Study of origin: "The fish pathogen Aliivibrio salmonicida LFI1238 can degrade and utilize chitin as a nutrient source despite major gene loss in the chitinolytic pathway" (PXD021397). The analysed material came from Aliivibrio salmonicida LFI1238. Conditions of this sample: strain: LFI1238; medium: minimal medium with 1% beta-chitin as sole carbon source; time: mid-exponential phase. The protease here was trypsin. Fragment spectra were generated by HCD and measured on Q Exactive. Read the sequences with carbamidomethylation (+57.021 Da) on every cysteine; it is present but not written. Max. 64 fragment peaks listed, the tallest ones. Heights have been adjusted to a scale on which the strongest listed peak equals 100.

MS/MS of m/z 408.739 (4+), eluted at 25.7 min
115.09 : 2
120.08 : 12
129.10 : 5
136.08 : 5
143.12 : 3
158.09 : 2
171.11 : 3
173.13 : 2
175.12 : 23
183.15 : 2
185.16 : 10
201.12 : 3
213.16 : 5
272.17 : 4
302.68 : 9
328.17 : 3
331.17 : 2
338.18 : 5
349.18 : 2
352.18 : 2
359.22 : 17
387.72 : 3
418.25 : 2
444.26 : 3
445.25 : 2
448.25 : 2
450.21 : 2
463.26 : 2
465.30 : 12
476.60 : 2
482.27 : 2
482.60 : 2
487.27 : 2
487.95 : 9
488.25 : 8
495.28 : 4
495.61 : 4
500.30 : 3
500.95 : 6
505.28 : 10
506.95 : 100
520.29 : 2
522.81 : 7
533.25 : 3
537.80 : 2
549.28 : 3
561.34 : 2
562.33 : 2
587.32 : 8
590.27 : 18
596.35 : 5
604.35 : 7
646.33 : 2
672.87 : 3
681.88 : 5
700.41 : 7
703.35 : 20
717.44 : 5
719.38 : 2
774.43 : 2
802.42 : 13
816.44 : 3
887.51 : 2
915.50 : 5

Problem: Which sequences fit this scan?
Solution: IGNRFDLVLVSSRR
Reliability: confident, 99%

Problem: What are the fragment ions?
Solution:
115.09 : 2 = none
120.08 : 12 = F immonium
129.10 : 5 = none
136.08 : 5 = none
143.12 : 3 = a2
158.09 : 2 = y1-17
171.11 : 3 = b2
173.13 : 2 = none
175.12 : 23 = y1
183.15 : 2 = none
185.16 : 10 = internal-LV-28
201.12 : 3 = none
213.16 : 5 = internal-LV
272.17 : 4 = none
302.68 : 9 = y5^2+
328.17 : 3 = internal-GNR
331.17 : 2 = internal-SSR
338.18 : 5 = none
349.18 : 2 = none
352.18 : 2 = b6^2+
359.22 : 17 = y6^2+
387.72 : 3 = none
418.25 : 2 = y3
444.26 : 3 = none
445.25 : 2 = none
448.25 : 2 = none
450.21 : 2 = none
463.26 : 2 = none
465.30 : 12 = y8^2+
476.60 : 2 = none
482.27 : 2 = none
482.60 : 2 = none
487.27 : 2 = y4-18
487.95 : 9 = y12^3+
488.25 : 8 = y4-17
495.28 : 4 = none
495.61 : 4 = none
500.30 : 3 = none
500.95 : 6 = none
505.28 : 10 = y4
506.95 : 100 = y13^3+
520.29 : 2 = none
522.81 : 7 = y9^2+
533.25 : 3 = internal-NRFD
537.80 : 2 = none
549.28 : 3 = none
561.34 : 2 = none
562.33 : 2 = none
587.32 : 8 = y5-17
590.27 : 18 = none
596.35 : 5 = y10^2+
604.35 : 7 = y5
646.33 : 2 = none
672.87 : 3 = none
681.88 : 5 = none
700.41 : 7 = y6-17
703.35 : 20 = b6
717.44 : 5 = y6
719.38 : 2 = none
774.43 : 2 = none
802.42 : 13 = none
816.44 : 3 = b7
887.51 : 2 = a8
915.50 : 5 = b8

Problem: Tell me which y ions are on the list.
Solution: y1, y3, y4, y5, y6, y8, y9, y10, y12 and y13.

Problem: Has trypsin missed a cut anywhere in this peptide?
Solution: No cut occurred after R4 and R13, so the count is 2.

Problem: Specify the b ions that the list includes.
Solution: b2, b6, b7 and b8.

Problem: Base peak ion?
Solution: At m/z 506.95 the ion is y13^3+, which denotes the last 13 residues (GNRFDLVLVSSRR), charge 3+.